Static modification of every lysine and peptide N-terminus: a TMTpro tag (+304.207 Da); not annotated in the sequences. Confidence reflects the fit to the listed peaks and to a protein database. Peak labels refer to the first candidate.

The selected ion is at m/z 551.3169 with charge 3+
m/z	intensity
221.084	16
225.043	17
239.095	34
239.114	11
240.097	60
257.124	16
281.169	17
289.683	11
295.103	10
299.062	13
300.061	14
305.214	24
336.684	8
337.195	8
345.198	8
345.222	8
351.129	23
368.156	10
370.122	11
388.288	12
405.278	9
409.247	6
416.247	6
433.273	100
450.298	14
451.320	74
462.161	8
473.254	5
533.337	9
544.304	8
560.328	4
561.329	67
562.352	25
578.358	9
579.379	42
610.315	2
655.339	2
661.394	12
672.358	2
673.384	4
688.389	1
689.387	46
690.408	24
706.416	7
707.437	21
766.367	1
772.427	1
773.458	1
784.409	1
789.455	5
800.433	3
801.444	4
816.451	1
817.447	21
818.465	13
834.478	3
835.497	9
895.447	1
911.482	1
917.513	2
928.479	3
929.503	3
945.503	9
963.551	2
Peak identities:
257.124	int(QQ)
305.214	intact tag
405.278	a1+
433.273	b1+
451.320	y1+
533.337	a2+
544.304	b2-NH3+
561.329	b2+
562.352	y2-NH3+
579.379	y2+
661.394	a3+
672.358	b3-NH3+
689.387	b3+
690.408	y3-NH3+
707.437	y3+
789.455	a4+
817.447	b4+
818.465	y4-NH3+
835.497	y4+
917.513	a5+
928.479	b5-NH3+
945.503	b5+
963.551	y5+
Possible sequences:
- QQQQQQQK [99%]
Modifications: only the fixed ones; Elemental formula: C57[13C]14H120N18[15N]4O22; Precursor error: -0.6 ppm; Bond coverage: 7 of 7; From protein: 2Fe-2S ferredoxin-type domain-containing protein (Bd1190, Q6MNQ1); Neutral mass: 1650.929 Da

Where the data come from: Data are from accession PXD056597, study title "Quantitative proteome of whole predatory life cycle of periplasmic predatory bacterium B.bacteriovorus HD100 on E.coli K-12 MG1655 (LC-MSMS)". The biological material was derived from Bdellovibrio bacteriovorus HD100. Sample details: strain: HD100 and K-12 MG1655; material: cell pellet; genotype: wild type; medium: Ca/HEPES buffer. Protein digestion was performed with trypsin. The mass spectrometer was Orbitrap Fusion Lumos.